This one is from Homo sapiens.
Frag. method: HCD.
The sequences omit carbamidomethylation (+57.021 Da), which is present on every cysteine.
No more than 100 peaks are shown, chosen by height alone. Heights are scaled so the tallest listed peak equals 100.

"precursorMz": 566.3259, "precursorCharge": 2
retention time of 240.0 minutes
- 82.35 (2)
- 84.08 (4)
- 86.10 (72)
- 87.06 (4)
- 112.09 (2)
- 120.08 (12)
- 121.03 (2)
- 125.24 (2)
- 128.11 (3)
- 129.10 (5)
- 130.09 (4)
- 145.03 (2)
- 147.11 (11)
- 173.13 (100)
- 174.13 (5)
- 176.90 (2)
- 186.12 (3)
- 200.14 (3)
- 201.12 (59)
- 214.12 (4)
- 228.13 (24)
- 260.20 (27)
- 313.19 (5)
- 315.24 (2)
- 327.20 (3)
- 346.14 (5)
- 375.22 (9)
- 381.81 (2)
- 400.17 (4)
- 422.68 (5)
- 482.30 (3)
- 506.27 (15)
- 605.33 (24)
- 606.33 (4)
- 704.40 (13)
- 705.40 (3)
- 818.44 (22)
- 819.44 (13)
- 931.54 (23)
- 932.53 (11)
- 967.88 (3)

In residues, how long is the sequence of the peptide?
It contains 10 residues.

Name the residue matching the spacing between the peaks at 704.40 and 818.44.
They sit 114.04 apart, and that matches asparagine (N) (residue mass 114.04).

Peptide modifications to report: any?
No modifications to list.

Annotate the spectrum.
147.11: y1
260.20: y2
375.22: y3
506.27: y4
605.33: y5
704.40: y6
818.44: y7
931.54: y8
201.12: b2
129.10: y1-H2O
130.09: y1-NH3
173.13: a2
186.12: NV-CO internal
200.14: LN-CO internal
214.12: NV internal
228.13: LN internal
313.19: NVV internal
346.14: VMD internal
84.08: imm K-NH3
86.10: imm L/I
87.06: imm N
174.13: a2 13C
606.33: y5 13C
705.40: y6 13C
819.44: y7 13C

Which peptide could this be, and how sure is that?
SLLNVVMDLK (99%)

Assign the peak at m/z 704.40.
The peak at m/z 704.40 is the ion y6, which here means the last 6 residues (VVMDLK), charge 1+.

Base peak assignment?
The peak at m/z 173.13 is a2: the first 2 residues (SL), charge 1+, minus CO.

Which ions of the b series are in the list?
b2.